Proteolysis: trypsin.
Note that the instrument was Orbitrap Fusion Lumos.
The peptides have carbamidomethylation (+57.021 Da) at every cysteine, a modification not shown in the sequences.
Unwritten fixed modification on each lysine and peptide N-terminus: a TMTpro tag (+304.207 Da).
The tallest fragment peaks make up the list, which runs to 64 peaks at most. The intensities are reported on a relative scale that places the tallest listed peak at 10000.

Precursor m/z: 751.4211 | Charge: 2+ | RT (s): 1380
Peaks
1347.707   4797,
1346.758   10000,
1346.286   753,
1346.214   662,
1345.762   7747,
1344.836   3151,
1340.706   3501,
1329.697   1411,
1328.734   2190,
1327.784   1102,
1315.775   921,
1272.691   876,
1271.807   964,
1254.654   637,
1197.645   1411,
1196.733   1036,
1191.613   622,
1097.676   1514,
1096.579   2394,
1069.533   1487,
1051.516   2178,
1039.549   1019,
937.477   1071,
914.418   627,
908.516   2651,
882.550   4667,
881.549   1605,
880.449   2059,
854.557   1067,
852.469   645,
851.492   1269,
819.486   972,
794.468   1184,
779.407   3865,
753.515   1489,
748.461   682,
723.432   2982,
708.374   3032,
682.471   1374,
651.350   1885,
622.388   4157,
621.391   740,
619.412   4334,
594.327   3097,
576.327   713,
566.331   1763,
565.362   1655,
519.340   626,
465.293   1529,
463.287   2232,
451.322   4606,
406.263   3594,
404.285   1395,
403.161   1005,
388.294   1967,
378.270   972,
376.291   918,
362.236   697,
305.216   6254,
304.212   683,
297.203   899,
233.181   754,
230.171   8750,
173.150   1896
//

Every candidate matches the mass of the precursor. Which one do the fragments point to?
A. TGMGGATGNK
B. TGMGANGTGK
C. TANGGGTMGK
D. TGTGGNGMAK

Candidate A: TGMGGATGNK. Matching b and y ions: 18 for A, 10 for B, 4 for C and 6 for D.

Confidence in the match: 99%
Fragment assignments:
- 305.216: intact tag
- 378.270: a1
- 406.263: b1
- 451.322: y1
- 463.287: b2
- 565.362: y2
- 566.331: a3
- 594.327: b3
- 622.388: y3
- 651.350: b4
- 708.374: b5
- 723.432: y4
- 779.407: b6
- 794.468: y5
- 851.492: y6
- 880.449: b7
- 908.516: y7
- 937.477: b8
- 1039.549: y8
- 1051.516: b9
- 1096.579: y9